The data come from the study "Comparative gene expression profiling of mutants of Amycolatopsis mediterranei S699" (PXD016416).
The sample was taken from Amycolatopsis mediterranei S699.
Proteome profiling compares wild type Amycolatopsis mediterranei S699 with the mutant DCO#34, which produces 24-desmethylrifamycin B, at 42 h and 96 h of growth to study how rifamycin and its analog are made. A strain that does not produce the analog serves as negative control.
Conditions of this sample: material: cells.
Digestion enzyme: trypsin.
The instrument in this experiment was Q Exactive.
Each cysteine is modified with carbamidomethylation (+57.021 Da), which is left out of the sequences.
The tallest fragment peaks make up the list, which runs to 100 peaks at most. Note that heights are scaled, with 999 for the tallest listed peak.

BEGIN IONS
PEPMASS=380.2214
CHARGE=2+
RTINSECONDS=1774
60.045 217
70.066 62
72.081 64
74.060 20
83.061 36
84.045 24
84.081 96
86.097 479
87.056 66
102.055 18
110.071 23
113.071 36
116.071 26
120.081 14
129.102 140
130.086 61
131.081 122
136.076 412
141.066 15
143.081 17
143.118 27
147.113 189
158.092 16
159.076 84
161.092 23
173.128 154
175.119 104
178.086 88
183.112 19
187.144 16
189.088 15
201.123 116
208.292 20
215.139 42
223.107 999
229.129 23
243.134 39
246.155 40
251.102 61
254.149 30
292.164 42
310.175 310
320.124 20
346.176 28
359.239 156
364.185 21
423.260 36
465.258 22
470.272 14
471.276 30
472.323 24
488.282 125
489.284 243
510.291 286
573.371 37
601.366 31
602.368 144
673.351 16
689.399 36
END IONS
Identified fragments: 175.12 y1 | 246.16 y2 | 359.24 y3 | 488.28 y4 | 601.37 y5 | 159.08 b2 | 158.09 y1-NH3 | 229.13 y2-NH3 | 470.27 y4-H2O | 141.07 b2-H2O | 254.15 b3-H2O | 131.08 a2 | 60.05 imm. S | 84.05 imm. E-H2O | 86.10 imm. L/I | 102.06 imm. E
Interpretation: ASLELAR - high
Molecular formula: C32H58N10O11 | Mass error: -0.5 ppm | Precursor neutral mass: 758.428 Da | Order not shown by the fragments: A1-S2